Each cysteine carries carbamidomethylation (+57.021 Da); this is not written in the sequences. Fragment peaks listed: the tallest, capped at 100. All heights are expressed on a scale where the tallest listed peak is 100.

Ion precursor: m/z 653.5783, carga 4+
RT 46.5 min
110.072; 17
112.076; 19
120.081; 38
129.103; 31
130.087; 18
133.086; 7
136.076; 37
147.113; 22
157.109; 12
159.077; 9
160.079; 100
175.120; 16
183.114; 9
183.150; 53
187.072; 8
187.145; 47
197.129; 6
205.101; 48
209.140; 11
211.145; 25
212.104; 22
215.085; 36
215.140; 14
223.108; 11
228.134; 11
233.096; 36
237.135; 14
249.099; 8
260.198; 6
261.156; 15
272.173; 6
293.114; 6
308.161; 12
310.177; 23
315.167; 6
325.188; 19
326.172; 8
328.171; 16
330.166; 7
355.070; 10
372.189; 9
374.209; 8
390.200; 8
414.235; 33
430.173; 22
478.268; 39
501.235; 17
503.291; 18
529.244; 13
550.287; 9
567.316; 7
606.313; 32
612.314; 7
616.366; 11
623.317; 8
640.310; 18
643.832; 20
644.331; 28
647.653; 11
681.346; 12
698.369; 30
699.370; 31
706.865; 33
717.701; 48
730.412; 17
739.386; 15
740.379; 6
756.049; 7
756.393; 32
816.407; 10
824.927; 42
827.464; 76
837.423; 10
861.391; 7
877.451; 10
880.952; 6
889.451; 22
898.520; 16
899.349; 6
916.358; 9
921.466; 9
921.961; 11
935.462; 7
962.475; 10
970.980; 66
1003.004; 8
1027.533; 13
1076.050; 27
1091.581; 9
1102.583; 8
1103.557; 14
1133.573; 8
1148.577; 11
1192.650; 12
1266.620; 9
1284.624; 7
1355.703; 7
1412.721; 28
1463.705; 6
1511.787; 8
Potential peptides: {"MTIN(deam)PIYEHVGYTTLNREPAYK": "95%"}
Chemical formula: C118H179N29O36S
Precursor mass error: +2.0 ppm
From protein: N-chimaerin (CHN1, P15882)
Observed mass: 2610.284 Da
Stretches of unproven order: M1-T2, T14-L15, N16-R17, P19-A20
Fragment ions:
* 147.11 = y1
* 310.18 = y2
* 478.27 = y4
* 877.45 = y7
* 1091.58 = y9
* 1192.65 = y10
* 1355.70 = y11
* 1412.72 = y12
* 706.87 = y12++
* 1511.79 = y13
* 756.39 = y13++
* 824.93 = y14++
* 550.29 = y14+++
* 889.45 = y15++
* 970.98 = y16++
* 647.65 = y16+++
* 1027.53 = y17++
* 1076.05 = y18++
* 717.70 = y18+++
* 1133.57 = y19++
* 756.05 = y19+++
* 233.10 = b2
* 1003.00 = b17++
* 129.10 = y1-H2O
* 130.09 = y1-NH3
* 962.48 = y16-NH3++
* 215.09 = b2-H2O
* 328.17 = b3-H2O
* 816.41 = b7-H2O
* 205.10 = a2
* 326.17 = internal IN(deam)P
* 330.17 = internal TIN(deam)
* 374.21 = internal PIY
* 430.17 = internal YEH
* 529.24 = internal YEHV
* 640.31 = internal PIYEH
* 110.07 = Imm-H
* 136.08 = Imm-Y

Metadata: Taxonomy: Homo sapiens. enzyme=trypsin. MS2 fragmentation method: HCD.